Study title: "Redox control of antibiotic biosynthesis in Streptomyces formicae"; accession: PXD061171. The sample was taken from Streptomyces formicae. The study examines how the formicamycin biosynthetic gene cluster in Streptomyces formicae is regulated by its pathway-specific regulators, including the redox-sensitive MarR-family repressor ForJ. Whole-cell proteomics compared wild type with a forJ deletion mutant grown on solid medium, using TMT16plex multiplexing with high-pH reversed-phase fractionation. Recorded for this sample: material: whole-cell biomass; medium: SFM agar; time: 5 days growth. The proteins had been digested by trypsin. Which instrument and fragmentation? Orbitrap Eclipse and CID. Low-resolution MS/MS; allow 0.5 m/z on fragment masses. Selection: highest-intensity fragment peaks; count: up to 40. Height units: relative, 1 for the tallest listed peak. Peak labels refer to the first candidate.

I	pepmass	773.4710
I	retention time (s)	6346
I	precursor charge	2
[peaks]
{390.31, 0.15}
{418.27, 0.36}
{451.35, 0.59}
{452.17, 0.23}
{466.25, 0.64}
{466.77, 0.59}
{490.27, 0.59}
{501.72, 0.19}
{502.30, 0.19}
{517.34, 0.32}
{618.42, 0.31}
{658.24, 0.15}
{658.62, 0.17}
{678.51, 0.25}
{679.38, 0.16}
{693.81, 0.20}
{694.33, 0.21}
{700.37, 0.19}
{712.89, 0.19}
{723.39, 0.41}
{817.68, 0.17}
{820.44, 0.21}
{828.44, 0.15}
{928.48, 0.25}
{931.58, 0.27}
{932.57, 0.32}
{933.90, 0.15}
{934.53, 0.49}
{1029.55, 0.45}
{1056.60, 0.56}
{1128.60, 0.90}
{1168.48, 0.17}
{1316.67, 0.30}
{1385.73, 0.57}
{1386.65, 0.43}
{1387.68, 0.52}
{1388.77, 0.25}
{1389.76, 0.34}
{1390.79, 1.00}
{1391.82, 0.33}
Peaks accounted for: y4 = 490.27 | y8 = 928.48 | y9 = 1029.55 | y10 = 1128.60 | b1 = 418.27 | b2 = 517.34 | b3 = 618.42 | b5 = 828.44 | b7 = 1056.60 | y6-H2O = 700.37 | a1 = 390.31
Assignment: (+304.21)-LVTPIIDALMR
Confidence in the match: very strong
Elemental formula: C64[13C]7H125N15[15N]2O18S
Precursor error: -0.7 ppm
Intensity explained: 30%
Species: Streptomyces formicae